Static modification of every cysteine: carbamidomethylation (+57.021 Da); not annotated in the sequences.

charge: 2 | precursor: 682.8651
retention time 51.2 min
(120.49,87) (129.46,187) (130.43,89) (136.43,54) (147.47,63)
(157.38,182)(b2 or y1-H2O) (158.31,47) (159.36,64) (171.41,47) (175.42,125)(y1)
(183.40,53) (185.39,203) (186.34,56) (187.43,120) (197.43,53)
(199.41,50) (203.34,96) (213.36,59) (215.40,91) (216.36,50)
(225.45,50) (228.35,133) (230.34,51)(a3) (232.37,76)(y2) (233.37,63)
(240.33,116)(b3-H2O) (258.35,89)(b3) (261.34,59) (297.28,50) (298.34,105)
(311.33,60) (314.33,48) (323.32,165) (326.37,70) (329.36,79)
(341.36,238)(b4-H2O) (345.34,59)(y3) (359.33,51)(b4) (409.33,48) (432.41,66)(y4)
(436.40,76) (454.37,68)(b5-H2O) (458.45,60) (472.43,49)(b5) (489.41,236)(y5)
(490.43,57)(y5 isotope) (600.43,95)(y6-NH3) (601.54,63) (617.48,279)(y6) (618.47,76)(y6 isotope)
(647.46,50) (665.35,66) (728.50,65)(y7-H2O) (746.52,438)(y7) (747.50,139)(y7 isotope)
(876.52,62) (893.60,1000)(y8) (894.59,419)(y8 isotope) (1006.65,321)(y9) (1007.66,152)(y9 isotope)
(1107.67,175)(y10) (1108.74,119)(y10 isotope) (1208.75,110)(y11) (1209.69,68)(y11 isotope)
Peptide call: GVTTLFEQGSLGR, probability 0.99
Mods: none | Theoretical neutral mass: 1363.7096 Da | Intensity explained: 64% | Backbone bonds with an ion: 11 of 12 | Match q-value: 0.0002 | Observed mass: 1363.716 Da

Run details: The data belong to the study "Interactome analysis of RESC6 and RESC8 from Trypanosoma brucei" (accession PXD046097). The specimen is from Trypanosoma brucei. Biotin labelling (100 µM, 20 min), mitochondrial isolation, streptavidin bead pulldown, SDS-aided on-bead precipitation and trypsin digestion; nano-LC on a 65 cm CSH C18 column, Orbitrap Fusion Lumos, DDA with HCD and ion trap MS2. Cleaved with trypsin. Tandem mass spectra were obtained on Orbitrap Fusion Lumos by means of HCD fragmentation. Fragment tolerance: 0.5 m/z.